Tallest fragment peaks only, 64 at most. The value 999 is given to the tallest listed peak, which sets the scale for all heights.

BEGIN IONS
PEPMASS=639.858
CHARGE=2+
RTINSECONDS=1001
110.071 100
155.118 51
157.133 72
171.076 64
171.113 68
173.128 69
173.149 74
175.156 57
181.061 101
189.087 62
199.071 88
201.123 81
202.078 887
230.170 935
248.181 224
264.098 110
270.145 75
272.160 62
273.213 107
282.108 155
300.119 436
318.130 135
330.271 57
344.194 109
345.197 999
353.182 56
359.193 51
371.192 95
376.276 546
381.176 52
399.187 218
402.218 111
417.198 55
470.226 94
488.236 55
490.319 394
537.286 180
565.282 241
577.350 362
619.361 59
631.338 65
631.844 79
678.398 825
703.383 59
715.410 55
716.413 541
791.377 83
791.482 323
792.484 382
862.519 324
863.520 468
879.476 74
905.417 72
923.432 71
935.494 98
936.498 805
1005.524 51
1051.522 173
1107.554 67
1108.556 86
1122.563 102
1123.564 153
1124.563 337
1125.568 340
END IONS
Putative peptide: ESTVAITSNK[+229.1629]
Reliability: near certain, 99%
Modifications: a TMT 6/10/11-plex tag on K10
Elemental formula: C51[13C]4H96N13[15N]O20
Monoisotopic mass: 1277.7030 Da
Backbone bonds with an ion: 7 of 9
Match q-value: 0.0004
Order not fixed by the main ion series: E1-T3
Interpreted peaks:
- 376.276: y1 +K[+229.1629]
- 490.319: y2 +N
- 577.350: y3 +S
- 678.398: y4 +T
- 791.482: y5 +I
- 862.519: y6 +A
- 318.130: b3 +EST
- 417.198: b4 +V
- 488.236: b5 +A
- 199.071: b2-H2O
- 300.119: b3-H2O
- 399.187: b4-H2O
- 470.226: b5-H2O
- 189.087: a2
- 272.160: internal-TVA
- 359.193: internal-STVA
- 230.170: tag ion

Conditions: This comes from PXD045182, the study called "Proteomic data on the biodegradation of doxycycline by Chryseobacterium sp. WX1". Origin (species): Chryseobacterium sp. P567. Conditions of this sample: strain: WX1; material: cells; time: 24 h; medium: doxycycline degradation medium. The peptides come from proteins digested with trypsin. How were the spectra acquired? On Orbitrap Exploris 480, using HCD.